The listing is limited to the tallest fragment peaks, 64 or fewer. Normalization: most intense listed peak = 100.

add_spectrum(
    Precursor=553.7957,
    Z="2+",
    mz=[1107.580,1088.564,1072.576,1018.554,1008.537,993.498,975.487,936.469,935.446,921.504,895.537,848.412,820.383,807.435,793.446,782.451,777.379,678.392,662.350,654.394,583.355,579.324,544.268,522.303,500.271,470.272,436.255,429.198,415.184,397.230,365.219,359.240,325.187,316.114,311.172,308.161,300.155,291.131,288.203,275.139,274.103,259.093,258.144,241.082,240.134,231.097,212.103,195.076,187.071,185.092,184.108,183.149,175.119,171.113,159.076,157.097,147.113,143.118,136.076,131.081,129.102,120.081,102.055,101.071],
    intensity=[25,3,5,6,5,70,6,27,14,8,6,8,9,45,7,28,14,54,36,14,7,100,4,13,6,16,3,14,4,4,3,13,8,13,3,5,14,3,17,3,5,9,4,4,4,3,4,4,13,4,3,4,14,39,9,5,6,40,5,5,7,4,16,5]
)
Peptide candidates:
1. LGEEVGYAIR (prob. 0.99)
Mods: none; Precursor error: +0.1 ppm; Intensity explained: 61%; Bonds covered: 9 of 9; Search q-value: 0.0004; Stretches of unproven order: none
Fragment assignments:
* 102.055 = imm. E
* 129.102 = int VG-CO
* 136.076 = imm. Y
* 143.118 = a2
* 157.097 = int VG
* 159.076 = int GE-CO
* 171.113 = b2
* 175.119 = y1
* 187.071 = int GE
* 231.097 = int EE-CO
* 241.082 = int EE-H2O
* 259.093 = int EE
* 288.203 = y2
* 300.155 = b3
* 316.114 = int GEE
* 359.240 = y3
* 415.184 = int GEEV
* 429.198 = b4
* 522.303 = y4
* 579.324 = y5
* 678.392 = y6
* 807.435 = y7
* 975.487 = y9-H2O
* 993.498 = y9

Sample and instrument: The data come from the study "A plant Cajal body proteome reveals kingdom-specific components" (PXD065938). Material from Nicotiana benthamiana was analysed. Conditions of this sample: material: leaf nuclear fractions and isolated Cajal bodies; extract: fluorescence-activated sorted nuclei and particles, crosslink reversed; method: label-free, Orbitrap Exploris 480, top20 HCD; pooled peak list. Digestion of the proteins employed trypsin. The software merged each recognised isotope cluster into one peak at charge 1.